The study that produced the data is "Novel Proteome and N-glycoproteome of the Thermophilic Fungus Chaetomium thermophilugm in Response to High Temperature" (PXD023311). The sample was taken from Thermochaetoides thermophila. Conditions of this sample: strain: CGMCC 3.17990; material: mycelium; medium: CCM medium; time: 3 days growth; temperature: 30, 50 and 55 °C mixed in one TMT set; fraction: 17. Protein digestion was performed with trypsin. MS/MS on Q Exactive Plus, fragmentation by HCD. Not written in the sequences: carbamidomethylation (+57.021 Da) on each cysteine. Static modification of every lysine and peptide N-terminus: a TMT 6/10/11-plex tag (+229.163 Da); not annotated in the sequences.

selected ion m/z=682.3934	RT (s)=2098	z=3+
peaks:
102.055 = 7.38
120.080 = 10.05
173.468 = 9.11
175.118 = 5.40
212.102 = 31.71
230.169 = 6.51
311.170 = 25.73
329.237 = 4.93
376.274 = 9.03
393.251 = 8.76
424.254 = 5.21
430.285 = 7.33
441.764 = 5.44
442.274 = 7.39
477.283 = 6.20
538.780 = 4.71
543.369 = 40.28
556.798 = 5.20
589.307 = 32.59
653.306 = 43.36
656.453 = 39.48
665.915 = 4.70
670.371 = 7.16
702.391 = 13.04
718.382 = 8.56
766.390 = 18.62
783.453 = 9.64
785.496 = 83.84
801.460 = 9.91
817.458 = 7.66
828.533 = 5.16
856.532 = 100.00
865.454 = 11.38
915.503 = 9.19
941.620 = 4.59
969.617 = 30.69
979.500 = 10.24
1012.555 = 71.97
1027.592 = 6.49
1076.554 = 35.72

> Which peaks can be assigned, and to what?
- E immonium, 102.055
- F immonium, 120.080
- y1, 175.118
- int PN, 212.102
- cleaved tag, 230.169
- int PNV, 311.170
- b1, 329.237
- int LPNV, 424.254
- b2, 430.285
- y9^2+, 538.780
- b3, 543.369
- y5-CH4SO, 589.307
- y5, 653.306
- b4, 656.453
- y6-CH4SO, 702.391
- y6, 766.390
- b5, 785.496
- y7-CH4SO, 801.460
- a6, 828.533
- b6, 856.532
- y7, 865.454
- y8-CH4SO, 915.503
- a7, 941.620
- b7, 969.617
- y8, 979.500
- y9-CH4SO, 1012.555
- y9, 1076.554

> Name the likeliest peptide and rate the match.
  VTLIEALPNVLPM[Oxidation]FSR | 99%